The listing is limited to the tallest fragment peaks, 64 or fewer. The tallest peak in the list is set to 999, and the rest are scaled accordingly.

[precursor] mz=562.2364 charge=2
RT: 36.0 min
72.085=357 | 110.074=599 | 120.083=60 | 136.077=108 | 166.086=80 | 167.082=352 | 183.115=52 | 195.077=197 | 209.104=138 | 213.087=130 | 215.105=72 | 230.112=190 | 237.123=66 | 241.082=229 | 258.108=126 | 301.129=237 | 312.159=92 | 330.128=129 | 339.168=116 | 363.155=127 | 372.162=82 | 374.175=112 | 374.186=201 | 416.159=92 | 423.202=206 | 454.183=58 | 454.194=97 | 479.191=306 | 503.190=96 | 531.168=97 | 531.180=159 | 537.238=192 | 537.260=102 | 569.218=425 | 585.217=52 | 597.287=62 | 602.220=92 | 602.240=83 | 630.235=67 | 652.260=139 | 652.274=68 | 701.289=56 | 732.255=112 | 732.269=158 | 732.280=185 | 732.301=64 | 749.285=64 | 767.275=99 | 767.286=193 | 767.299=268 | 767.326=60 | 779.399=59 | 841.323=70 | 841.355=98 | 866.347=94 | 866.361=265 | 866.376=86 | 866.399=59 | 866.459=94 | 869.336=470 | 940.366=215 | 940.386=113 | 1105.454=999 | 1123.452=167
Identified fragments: 166.09 -> y1 +F | 237.12 -> y2 +A | 374.19 -> y3 +H | 537.24 -> y4 +Y | 652.27 -> y5 +D | 767.30 -> y6 +D | 866.36 -> y7 +V | 258.11 -> b2 +QE | 749.29 -> y6-H2O | 241.08 -> b2-NH3 | 339.17 -> b3-H2O | 454.19 -> b4-H2O | 569.22 -> b5-H2O | 732.28 -> b6-H2O | 869.34 -> b7-H2O | 940.39 -> b8-H2O | 230.11 -> a2 | 330.13 -> internal VDD | 416.16 -> internal DYH | 531.18 -> internal DDYH | 110.07 -> imm(H) | 120.08 -> imm(F) | 136.08 -> imm(Y)
Possible identities:
#1 QEVDDYHAF [0.99]
Molecular formula: C50H66N12O18
Error: -3.2 ppm
Matched intensity: 42%
Backbone bonds with an ion: 7 of 8
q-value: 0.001
Source protein: UDP-glucose:glycoprotein glucosyltransferase 1 (UGGT1, Q9NYU2)
Residues: 560-568
Organism: Homo sapiens
Measured neutral mass: 1122.458 Da
Residues whose order the peaks leave open: Q1-E2

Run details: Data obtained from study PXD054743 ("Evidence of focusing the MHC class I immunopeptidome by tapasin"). The sample under study is from Homo sapiens. Non-denaturing cell lysis, MHC class I immunoaffinity purification with pan-HLA class I antibody W6/32, acid elution of peptides, fractionation into 9 peptide pools per line; DDA on a SCIEX TripleTOF 5600+. Experimental condition: strain: LCL 721.220; material: B-lymphoblast cell line; genotype: HLA-B*44:02 with tapasin; extract: MHC class I immunoaffinity purified peptides, acid eluted; fraction: 3. No enzymatic digestion preceded the measurement of these peptides. Mass spectrometer: TripleTOF 5600.